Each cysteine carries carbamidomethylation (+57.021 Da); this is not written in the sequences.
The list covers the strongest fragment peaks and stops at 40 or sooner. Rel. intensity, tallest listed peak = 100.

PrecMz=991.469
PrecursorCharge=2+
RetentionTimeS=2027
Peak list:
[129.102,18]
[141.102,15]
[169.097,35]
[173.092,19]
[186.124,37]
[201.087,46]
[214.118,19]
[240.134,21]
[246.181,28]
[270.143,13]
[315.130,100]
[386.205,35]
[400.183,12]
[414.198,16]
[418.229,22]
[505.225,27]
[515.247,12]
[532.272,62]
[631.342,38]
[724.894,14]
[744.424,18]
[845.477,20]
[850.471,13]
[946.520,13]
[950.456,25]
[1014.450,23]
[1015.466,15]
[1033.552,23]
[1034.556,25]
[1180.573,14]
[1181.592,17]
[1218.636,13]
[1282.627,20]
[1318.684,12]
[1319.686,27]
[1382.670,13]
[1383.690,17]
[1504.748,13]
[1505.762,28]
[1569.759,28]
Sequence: AENVGETTM[Oxidation]STTLVNGDVK
P(correct): 0.99
Other contenders: nothing close
Modified residues: oxidation on M9
Chemical formula: C80H136N22O34S
Share of listed intensity explained: 62%
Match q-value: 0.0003
What each peak is: [(315.130, "b3"), (532.272, "y5"), (201.087, "b2"), (631.342, "y6"), (186.124, "int. NV-CO"), (386.205, "a4"), (246.181, "y2"), (1034.556, "y10 M+1"), (1033.552, "y10"), (418.229, "y4"), (845.477, "y8"), (214.118, "int. NV"), (173.092, "a2"), (129.102, "y1-H2O"), (744.424, "y7"), (414.198, "b4"), (946.520, "y9"), (1382.670, "y13"), (1504.748, "y15-CH4SO"), (515.247, "y5-NH3"), (1318.684, "y13-CH4SO"), (400.183, "int. ENVG")]

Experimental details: Proteolysis was carried out with trypsin. The fragmentation method was HCD, and the measurements were made on Q Exactive Plus.